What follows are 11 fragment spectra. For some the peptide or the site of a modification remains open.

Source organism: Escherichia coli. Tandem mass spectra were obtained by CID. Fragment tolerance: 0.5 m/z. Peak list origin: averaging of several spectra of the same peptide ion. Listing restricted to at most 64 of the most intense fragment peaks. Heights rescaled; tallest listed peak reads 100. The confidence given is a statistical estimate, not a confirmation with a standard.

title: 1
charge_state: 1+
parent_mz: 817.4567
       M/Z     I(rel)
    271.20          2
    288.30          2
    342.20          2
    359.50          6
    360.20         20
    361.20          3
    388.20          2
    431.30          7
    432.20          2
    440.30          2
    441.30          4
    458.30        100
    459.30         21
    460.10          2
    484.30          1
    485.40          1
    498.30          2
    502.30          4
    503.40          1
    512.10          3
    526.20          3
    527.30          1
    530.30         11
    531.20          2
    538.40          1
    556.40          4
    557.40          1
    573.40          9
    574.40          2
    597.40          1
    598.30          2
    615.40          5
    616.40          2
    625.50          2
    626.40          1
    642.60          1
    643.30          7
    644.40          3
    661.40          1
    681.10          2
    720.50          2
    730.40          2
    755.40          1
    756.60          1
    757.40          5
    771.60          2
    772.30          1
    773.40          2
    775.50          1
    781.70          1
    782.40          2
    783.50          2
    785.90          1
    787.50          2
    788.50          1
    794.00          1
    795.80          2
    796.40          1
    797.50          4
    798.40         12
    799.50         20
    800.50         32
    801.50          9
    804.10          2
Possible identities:
  PFDVALR, 99%
Intensity explained: 55%
Protein match: Small ribosomal subunit protein bS21 (rpsU, P68679)
Residues: 11-17
Organism: Escherichia coli
Identified fragments: y4 (458.30), p-NH3 (800.50), p-H2O (799.50), b3 (360.20), b5 (530.30), y5 (573.40), b3 iso1 (361.20), b5 iso1 (531.20), y5 iso1 (574.40)

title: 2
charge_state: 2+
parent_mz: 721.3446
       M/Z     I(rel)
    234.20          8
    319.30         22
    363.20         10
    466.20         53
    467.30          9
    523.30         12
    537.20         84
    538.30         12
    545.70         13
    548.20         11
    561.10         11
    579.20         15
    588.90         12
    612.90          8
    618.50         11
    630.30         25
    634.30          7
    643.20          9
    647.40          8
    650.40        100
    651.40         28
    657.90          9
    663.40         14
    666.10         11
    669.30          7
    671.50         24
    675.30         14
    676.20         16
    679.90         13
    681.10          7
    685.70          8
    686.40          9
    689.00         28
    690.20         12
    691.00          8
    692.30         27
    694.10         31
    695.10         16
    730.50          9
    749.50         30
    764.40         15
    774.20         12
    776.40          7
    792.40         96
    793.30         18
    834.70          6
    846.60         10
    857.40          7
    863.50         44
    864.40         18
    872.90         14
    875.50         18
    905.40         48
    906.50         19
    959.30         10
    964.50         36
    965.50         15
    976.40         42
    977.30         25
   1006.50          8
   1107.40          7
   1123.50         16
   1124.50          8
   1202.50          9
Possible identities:
  Q(pyro)HNDTNVLAFGSR, 99%
Intensity explained: 64%
Protein match: Ribose-5-phosphate isomerase B (rpiB, P37351)
Residues: 98-110
Organism: Escherichia coli
Identified fragments: y6 (650.40), b7 (792.40), y5 (537.20), y4 (466.20), b8 (905.40), y8 (863.50), b9 (976.40), y9 (964.50), y7 (749.50), y6 iso1 (651.40), b9 iso1 (977.30), y3 (319.30), b8 iso1 (906.50), b7 iso1 (793.30), y8 iso1 (864.40), b10 (1123.50), b6-NH3 (676.20), b5 (579.20), y9 iso1 (965.50), b6-H2O (675.30), y5 iso1 (538.30), b5-H2O (561.10), y12++ (666.10), b3 (363.20), y4 iso1 (467.30), b10 iso1 (1124.50), b12++ (634.30)

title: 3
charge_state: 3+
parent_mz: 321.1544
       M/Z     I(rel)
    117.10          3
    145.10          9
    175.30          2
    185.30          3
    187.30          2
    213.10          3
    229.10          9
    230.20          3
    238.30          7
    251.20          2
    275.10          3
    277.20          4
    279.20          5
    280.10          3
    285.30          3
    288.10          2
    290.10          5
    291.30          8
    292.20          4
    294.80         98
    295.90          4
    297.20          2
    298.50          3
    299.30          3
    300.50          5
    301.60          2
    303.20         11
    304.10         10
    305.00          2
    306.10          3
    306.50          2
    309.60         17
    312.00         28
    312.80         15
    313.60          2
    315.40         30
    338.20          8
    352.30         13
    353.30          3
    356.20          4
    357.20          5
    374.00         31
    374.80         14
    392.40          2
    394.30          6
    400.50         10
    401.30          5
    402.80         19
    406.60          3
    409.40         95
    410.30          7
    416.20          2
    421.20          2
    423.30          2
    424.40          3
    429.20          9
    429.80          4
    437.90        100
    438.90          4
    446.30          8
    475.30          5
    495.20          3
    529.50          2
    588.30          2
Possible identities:
  SGNDLHYR, 99%
Intensity explained: 56%
Protein match: 2-methylcitrate synthase (prpC, P31660)
Residues: 38-45
Organism: Escherichia coli
Identified fragments: y7++ (437.90), y4++ (294.80), y6++ (409.40), b4 (374.00), p-H2O+++ (315.40), y5++ (352.30), b2 (145.10), y2 (338.20), y3 (475.30), y4 (588.30)

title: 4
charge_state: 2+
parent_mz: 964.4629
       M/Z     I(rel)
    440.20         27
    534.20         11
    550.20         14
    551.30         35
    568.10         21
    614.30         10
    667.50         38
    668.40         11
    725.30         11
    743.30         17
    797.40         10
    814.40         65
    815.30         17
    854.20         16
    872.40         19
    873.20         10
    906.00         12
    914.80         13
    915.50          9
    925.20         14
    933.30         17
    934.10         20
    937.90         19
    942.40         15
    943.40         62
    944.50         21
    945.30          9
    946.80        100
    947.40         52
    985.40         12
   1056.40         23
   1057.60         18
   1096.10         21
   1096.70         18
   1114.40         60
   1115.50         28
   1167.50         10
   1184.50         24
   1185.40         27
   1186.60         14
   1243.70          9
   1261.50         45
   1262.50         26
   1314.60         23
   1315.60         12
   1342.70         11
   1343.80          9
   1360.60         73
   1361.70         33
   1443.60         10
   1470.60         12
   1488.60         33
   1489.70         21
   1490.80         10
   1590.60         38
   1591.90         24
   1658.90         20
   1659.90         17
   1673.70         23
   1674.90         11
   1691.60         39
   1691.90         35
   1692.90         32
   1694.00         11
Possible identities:
  VHTFEEEIEFVQGLNH, 99%
Intensity explained: 58%
Protein match: Glycerophosphodiester phosphodiesterase, periplasmic (glpQ, P09394)
Residues: 145-160
Organism: Escherichia coli
Identified fragments: b11 (1360.60), y7 (814.40), y8 (943.40), b9 (1114.40), b10 (1261.50), y14 (1691.60), y13 (1590.60), b11 iso1 (1361.70), b12 (1488.60), b9 iso1 (1115.50), y10 (1185.40), y4 (440.20), b10 iso1 (1262.50), y9 (1056.40), y11 (1314.60), y14-H2O (1673.70), y8 iso1 (944.50), b12 iso1 (1489.70), y5 (568.10), b7 (872.40), y9 iso1 (1057.60), b6 (743.30), y7 iso1 (815.30), y5-H2O (550.20), y10 iso1 (1186.60), y15++ (914.80), b8 (985.40), y11 iso1 (1315.60), b12-H2O (1470.60), b6-H2O (725.30), y10-H2O (1167.50), y7-NH3 (797.40), b5 (614.30), y12 (1443.60)

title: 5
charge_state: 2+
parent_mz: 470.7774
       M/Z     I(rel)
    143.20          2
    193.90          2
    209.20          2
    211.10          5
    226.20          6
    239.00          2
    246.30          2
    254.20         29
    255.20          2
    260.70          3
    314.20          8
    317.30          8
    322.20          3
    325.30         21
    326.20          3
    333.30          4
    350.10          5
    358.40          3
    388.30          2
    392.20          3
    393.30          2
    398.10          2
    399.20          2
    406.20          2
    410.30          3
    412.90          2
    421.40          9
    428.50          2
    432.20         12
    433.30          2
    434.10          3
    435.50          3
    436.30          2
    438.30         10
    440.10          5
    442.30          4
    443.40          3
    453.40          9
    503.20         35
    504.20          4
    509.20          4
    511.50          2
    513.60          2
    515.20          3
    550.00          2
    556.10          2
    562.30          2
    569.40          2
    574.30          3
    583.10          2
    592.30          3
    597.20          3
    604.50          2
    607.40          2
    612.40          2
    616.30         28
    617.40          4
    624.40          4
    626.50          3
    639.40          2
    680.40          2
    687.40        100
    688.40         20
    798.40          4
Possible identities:
  RPALAAWR, 80%
Identified fragments: y6 (687.40), y4 (503.20), b2 (254.20), y5 (616.30), b3 (325.30), y6 iso1 (688.40), y3 (432.20), b4 (438.30), a2 (226.20), y5 iso1 (617.40), y4 iso1 (504.20), a4 (410.30), y3 iso1 (433.30), b6-H2O (562.30)

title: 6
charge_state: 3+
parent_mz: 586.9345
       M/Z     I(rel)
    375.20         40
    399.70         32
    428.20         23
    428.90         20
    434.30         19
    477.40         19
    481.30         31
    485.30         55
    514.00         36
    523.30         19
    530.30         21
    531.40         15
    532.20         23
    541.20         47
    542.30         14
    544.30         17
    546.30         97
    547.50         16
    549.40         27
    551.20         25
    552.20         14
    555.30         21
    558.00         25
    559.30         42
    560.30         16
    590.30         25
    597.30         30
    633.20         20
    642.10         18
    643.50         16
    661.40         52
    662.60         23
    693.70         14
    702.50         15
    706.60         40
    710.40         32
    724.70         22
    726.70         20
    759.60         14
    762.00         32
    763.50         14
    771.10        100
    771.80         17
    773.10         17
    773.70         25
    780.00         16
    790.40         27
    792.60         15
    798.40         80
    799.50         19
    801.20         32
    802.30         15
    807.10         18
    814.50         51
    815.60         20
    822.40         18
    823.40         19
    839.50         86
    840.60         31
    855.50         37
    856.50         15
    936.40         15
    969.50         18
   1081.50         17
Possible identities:
  SLEM(ox)IAENGPDEFYK, 99%
Intensity explained: 28%
Protein match: Glutathione hydrolase proenzyme (ggt, P18956)
Residues: 230-244
Organism: Escherichia coli
Identified fragments: y6 (798.40), y8++ (485.30), b6 (661.40), y7 (855.50), y6++ (399.70), b9++ (481.30), b7 (790.40), b5 (590.30), y7++ (428.20), b6 iso1 (662.60), y6 iso1 (799.50), y8 (969.50), b14++ (807.10), y11++ (642.10), y9-NH3 (1081.50), y13++ (780.00), y7 iso1 (856.50)

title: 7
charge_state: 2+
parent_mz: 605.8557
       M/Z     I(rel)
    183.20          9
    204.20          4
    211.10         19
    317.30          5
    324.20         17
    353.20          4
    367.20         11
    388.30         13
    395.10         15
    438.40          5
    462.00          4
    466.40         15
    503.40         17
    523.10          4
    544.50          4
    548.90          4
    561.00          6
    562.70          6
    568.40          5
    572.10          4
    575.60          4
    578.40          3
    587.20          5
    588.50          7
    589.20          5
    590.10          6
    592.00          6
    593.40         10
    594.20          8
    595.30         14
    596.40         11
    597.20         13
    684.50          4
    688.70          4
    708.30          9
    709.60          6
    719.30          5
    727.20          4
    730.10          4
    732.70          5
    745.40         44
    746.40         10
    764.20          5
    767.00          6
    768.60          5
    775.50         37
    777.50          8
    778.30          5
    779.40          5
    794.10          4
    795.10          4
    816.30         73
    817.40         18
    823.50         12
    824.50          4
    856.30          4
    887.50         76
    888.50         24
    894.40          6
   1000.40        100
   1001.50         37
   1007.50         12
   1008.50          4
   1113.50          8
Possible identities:
  PLLAAELDALGK, 99%
Intensity explained: 72%
Protein match: Phosphoglycerate kinase (pgk, P0A799)
Residues: 165-176
Organism: Escherichia coli
Identified fragments: y10 (1000.40), y9 (887.50), y8 (816.30), y7 (745.40), y10 iso1 (1001.50), y9 iso1 (888.50), b2 (211.10), y8 iso1 (817.40), b3 (324.20), y5 (503.40), b5 (466.40), b4 (395.10), b6 (595.30), y4 (388.30), b8 (823.50), b10 (1007.50), a4 (367.20), y7 iso1 (746.40), a2 (183.20), b7 (708.30), y11 (1113.50), b9 (894.40), y3 (317.30), a5 (438.40), b10 iso1 (1008.50), y2 (204.20), b8 iso1 (824.50)

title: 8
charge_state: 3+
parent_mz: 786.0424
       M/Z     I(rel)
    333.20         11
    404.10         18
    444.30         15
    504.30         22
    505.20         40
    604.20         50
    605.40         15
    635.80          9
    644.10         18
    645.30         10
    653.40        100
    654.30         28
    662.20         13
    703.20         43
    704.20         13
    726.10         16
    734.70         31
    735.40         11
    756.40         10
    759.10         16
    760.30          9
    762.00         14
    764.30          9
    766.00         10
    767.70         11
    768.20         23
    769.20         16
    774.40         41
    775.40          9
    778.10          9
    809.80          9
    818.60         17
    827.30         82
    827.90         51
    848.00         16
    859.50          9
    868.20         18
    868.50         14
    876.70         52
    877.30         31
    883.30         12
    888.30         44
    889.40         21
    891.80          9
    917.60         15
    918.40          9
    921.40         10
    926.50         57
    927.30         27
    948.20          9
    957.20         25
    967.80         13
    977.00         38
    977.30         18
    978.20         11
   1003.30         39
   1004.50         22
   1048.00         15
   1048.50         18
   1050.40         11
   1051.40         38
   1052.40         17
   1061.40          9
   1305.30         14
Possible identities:
  PSTSMSADGPFNLYNAVVTAADK, 99%
Intensity explained: 61%
Protein match: L-asparaginase 2 (ansB, P00805)
Residues: 139-161
Organism: Escherichia coli
Identified fragments: b13++ (653.40), b16++ (827.30), b18++ (926.50), b17++ (876.70), y6 (604.20), y9 (888.30), y7 (703.20), y8 (774.40), y5 (505.20), b20-H2O++ (1003.30), y10 (1051.40), b19++ (977.00), b14++ (734.70), y9 iso1 (889.40), b7-H2O or b13-H2O++ (644.10), y4 (404.10), y10 iso1 (1052.40), b8-H2O (759.10), y16++ (848.00), b21++ (1048.00), y14++ (762.00), b13 (1305.30), y7 iso1 (704.20), b7 (662.20), y17++ (883.30), y3 (333.20), y8-H2O (756.40), y8 iso1 (775.40)

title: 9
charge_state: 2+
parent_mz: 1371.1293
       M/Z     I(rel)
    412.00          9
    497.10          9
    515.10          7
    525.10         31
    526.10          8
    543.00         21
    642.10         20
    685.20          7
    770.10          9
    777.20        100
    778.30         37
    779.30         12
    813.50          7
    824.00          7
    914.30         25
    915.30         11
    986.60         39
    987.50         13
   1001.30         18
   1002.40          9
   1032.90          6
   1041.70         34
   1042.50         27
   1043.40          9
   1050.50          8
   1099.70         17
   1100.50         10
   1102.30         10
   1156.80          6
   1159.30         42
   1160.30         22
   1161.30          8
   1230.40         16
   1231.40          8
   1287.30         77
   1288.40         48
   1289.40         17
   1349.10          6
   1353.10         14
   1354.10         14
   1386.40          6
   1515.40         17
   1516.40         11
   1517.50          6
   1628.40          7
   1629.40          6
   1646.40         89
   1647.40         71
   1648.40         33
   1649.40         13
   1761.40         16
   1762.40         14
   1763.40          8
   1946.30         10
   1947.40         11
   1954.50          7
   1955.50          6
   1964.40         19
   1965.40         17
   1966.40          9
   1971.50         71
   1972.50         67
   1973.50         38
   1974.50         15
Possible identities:
  Q(pyro)GC(cam)TIVQPLDMEVGAGTSHPMTC(cam)LR, 99%
Intensity explained: 72%
Protein match: Glycine--tRNA ligase alpha subunit (glyQ, P00960)
Residues: 23-47
Organism: Escherichia coli
Identified fragments: y6 (777.20), y15 (1646.40), y12 (1287.30), y18 (1971.50), y15 iso1 (1647.40), y18 iso1 (1972.50), y12 iso1 (1288.40), y10 (1159.30), y18++ (986.60), y6 iso1 (778.30), b5-H2O (525.10), y7 (914.30), y10 iso1 (1160.30), b5 (543.00), b6 (642.10), y8 (1001.30), y14 (1515.40), y20++ (1099.70), y16 (1761.40), y11 (1230.40), y16 iso1 (1762.40), y7 iso1 (915.30), y14 iso1 (1516.40), y9 (1102.30), b4-H2O (412.00), b7 (770.10), y8 iso1 (1002.40), y19++ (1050.50), y11 iso1 (1231.40), y15-H2O (1628.40), y18-NH3 (1954.50), y15++ (824.00), a5 (515.10), y18-NH3 iso1 (1955.50), y15-H2O iso1 (1629.40), y13 (1386.40), y21++ (1156.80)

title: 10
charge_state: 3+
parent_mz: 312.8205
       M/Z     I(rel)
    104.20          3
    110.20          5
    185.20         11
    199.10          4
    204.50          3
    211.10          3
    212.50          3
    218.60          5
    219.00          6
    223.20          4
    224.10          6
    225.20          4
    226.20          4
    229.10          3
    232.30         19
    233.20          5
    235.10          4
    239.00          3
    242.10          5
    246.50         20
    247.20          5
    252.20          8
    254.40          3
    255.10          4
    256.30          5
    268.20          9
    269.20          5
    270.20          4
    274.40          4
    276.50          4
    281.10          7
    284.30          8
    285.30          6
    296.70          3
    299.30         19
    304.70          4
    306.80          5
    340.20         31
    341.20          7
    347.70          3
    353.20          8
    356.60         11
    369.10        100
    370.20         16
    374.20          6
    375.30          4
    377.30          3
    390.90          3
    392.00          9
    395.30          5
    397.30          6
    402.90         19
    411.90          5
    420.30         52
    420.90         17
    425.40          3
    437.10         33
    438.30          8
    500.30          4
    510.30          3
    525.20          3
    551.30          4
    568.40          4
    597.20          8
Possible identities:
  PGANPMHGR, 99%
Intensity explained: 50%
Identified fragments: y3 (369.10), y8++ (420.30), b5 (437.10), b4 (340.20), y5++ (299.30), y3 iso1 (370.20), y3++ (185.20), y6++ (356.60), y7++ (392.00), b5 iso1 (438.30), y5 (597.20)

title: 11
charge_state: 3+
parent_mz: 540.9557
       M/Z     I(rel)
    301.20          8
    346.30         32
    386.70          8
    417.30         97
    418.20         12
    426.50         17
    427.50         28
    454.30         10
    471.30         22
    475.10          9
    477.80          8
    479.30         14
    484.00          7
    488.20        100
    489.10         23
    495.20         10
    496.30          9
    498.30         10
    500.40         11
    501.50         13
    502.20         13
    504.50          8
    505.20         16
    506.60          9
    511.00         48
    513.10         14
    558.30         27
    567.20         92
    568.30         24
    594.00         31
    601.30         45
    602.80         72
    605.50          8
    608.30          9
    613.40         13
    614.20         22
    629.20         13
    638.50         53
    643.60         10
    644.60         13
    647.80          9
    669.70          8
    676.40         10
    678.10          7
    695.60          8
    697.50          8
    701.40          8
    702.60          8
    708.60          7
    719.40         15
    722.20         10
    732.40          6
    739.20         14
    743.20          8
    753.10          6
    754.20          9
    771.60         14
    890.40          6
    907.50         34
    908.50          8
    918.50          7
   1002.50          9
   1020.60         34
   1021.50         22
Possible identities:
  SQTAFALMGLLAANGR, 90%
Intensity explained: 64%
Protein match: Oligopeptide transport ATP-binding protein OppD (oppD, P76027)
Residues: 63-78
Organism: Escherichia coli
Identified fragments: y5 (488.20), y4 (417.30), b11++ (567.20), b12++ (602.80), b13++ (638.50), b10++ (511.00), y6 (601.30), b9 (907.50), b10 (1020.60), y3 (346.30), b12-H2O++ (594.00), y5 iso1 (489.10), b10 iso1 (1021.50), y5-NH3 (471.30), b7 (719.40), y8 (771.60), y4 iso1 (418.20), b9++ (454.30), b14++ (695.60), y6++ (301.20), y7-NH3 (697.50), b7-H2O (701.40), y8++ (386.70), b9 iso1 (908.50), b9-NH3 (890.40)